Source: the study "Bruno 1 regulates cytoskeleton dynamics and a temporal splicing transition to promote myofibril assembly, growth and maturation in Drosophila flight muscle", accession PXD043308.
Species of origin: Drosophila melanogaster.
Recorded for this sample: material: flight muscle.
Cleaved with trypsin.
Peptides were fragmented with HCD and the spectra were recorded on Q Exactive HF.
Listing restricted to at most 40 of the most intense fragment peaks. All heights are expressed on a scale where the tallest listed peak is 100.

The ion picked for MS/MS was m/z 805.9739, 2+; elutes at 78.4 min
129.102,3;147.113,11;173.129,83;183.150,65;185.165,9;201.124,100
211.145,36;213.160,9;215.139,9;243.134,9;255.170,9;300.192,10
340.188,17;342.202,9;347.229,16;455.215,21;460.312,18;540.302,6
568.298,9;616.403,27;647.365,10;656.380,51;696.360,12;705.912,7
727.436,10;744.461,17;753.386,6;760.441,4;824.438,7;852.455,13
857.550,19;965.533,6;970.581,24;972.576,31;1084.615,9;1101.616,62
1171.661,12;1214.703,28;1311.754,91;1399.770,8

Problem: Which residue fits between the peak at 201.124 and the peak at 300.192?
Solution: A gap of 99.068 fits valine (V), residue mass 99.068.

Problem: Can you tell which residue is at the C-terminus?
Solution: Residue: lysine (K).

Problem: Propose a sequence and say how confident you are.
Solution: SLVPLEDLQGVLSLK - 99%

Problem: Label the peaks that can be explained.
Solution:
y1-H2O 129.102
y1 147.113
a2 173.129
PL-CO internal 183.150
LV-CO internal 185.165
b2 201.124
PL internal 211.145
LV internal 213.160
LE-CO internal 215.139
LE internal 243.134
b3 300.192
PLE internal 340.188
y3 347.229
PLED internal 455.215
y4 460.312
PLEDL internal 568.298
y6 616.403
y12++ 656.380
PLEDLQ internal 696.360
y13++ 705.912
y7-NH3 727.436
y7 744.461
y8 857.550
y9 972.576
y10 1101.616
y11 1214.703
y12 1311.754

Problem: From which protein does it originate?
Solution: Ryanodine receptor (RyR, Q24498), residues 2553 to 2567.

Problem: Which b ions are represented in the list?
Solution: b2 and b3.

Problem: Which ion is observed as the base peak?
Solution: m/z: 201.124 | Ion: b2 | Description: the first 2 residues (SL), charge 1+

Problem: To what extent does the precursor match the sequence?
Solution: The m/z should be 805.9718 in theory, so the error is +2.6 ppm.